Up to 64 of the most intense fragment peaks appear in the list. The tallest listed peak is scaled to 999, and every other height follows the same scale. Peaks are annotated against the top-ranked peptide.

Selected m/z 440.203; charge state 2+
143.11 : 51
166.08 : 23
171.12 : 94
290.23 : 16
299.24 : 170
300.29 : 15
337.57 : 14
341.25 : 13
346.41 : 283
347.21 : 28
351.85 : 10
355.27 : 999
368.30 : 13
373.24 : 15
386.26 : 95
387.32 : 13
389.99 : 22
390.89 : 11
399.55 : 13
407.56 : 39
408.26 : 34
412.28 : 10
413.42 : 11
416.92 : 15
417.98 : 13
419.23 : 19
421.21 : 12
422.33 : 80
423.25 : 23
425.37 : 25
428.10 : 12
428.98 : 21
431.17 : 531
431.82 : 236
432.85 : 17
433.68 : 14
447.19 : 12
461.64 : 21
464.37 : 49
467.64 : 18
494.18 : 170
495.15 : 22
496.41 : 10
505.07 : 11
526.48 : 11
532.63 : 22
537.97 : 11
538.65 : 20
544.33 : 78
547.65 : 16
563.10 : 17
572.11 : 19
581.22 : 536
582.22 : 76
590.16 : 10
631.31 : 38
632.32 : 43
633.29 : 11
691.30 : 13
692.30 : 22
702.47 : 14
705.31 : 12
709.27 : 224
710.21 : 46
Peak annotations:
| m/z | ion |
|---|---|
| 355.27 | y6²⁺ |
| 581.22 | y5 |
| 431.17 | parent-H2O²⁺ |
| 346.41 | y6-H2O²⁺ |
| 709.27 | y6 |
| 494.18 | y4 |
| 299.24 | b3 |
| 386.26 | b4 |
| 171.12 | b2 |
| 582.22 | y5+i |
| 143.11 | a2 |
| 710.21 | y6+i |
| 495.15 | y4+i |
| 692.30 | y6-NH3 |
| 387.32 | b4+i |
Peptide call: GIQSGM[Oxidation]DR - 0.99
Modifications: oxidation on M6
Molecular formula: C33H58N12O14S
Intensity explained: 73%
Bonds covered: 3 of 7
Order taken from the database: G1-I2, G5-R8

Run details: Sample species: Magallana gigas. Sample conditions: material: gill mitochondria; extract: phosphoprotein-enriched mitochondrial proteins. Protease used: trypsin. MS2 resolution: low (0.5 m/z tolerance).